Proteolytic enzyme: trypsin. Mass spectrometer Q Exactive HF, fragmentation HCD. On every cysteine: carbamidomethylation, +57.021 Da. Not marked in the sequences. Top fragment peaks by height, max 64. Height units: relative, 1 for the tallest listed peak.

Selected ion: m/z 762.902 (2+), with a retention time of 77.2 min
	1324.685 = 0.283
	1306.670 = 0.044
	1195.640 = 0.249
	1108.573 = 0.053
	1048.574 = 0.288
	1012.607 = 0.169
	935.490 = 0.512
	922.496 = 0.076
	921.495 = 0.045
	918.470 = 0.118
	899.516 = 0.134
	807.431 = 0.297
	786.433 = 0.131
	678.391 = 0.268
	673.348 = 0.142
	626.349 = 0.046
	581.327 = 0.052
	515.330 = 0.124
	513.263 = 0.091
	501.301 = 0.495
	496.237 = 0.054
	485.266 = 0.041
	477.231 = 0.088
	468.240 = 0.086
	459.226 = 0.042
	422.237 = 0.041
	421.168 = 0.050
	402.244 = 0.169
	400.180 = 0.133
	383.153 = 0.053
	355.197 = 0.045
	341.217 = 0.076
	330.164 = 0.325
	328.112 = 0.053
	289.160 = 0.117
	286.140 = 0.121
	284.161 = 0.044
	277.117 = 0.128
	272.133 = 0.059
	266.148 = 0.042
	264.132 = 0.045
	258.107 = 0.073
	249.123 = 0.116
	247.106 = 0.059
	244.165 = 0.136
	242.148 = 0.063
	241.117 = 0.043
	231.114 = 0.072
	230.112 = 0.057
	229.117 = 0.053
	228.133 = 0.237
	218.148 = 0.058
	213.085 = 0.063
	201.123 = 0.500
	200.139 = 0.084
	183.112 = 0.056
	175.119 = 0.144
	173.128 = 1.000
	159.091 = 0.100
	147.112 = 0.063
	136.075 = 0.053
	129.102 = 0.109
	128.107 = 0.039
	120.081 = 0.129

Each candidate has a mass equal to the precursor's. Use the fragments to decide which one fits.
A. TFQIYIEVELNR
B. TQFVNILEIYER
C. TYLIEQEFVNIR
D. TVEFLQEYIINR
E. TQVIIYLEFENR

D; TVEFLQEYIINR. Matched b and y ions stand at 4 for A, 2 for B, 2 for C, 13 for D and 3 for E.

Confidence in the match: 99%
Interpreted peaks:
120.08 Imm-F
136.08 Imm-Y
173.13 a(2)
175.12 y(1)
183.11 b(2)-H2O
200.14 int. IN-CO
201.12 b(2)
228.13 int. IN
229.12 int. VE
230.11 int. QE-CO
242.15 int. LQ
249.12 int. EF-CO
258.11 int. QE
272.13 y(2)-NH3
277.12 int. EF
289.16 y(2)
330.16 b(3)
341.22 int. IIN
402.24 y(3)
421.17 int. QEY
459.23 b(4)-H2O
477.23 b(4)
515.33 y(4)
678.39 y(5)
807.43 y(6)
918.47 y(7)-NH3
935.49 y(7)
1048.57 y(8)
1195.64 y(9)
1306.67 y(10)-H2O
1324.69 y(10)
Further peaks fit a co-eluting peptide: GDINILLIGDPSVAK, charge 2, m/z 762.93; its peaks: y(1) 147.11, y(2) 218.15, b(3) 286.14, b(4) 400.18, y(5) 501.30, b(5) 513.26, b(6) 626.35, y(7) 673.35, y(8) 786.43, y(9) 899.52